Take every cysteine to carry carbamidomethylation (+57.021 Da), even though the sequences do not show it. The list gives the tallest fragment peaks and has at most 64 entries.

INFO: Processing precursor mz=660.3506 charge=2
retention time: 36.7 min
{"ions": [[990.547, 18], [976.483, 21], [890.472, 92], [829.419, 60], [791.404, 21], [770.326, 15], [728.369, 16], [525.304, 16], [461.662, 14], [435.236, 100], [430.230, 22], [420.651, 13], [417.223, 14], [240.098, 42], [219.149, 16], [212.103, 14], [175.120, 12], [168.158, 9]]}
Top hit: SDKVVIQDPYR
Posterior probability: 0.90
PTMs: none; Elemental formula: C58H94N16O19; Theoretical neutral mass: 1318.6881 Da; Precursor mass error: -1.1 ppm; Explained intensity: 51%; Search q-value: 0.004; Organism: Mus musculus; Precursor neutral mass: 1318.687 Da
Assigned peaks: 435.236 y3 | 890.472 y7 | 430.230 b4 | 791.404 y6 | 417.223 y3-H2O | 175.120 y1

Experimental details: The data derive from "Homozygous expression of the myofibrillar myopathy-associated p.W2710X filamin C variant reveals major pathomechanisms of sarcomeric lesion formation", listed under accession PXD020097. Sample source (organism): Mus musculus. Sample conditions: material: soleus muscle fiber sarcoplasm, laser-microdissected; extract: tryptic digest. The peptides result from digestion with trypsin. Acquired on Q Exactive.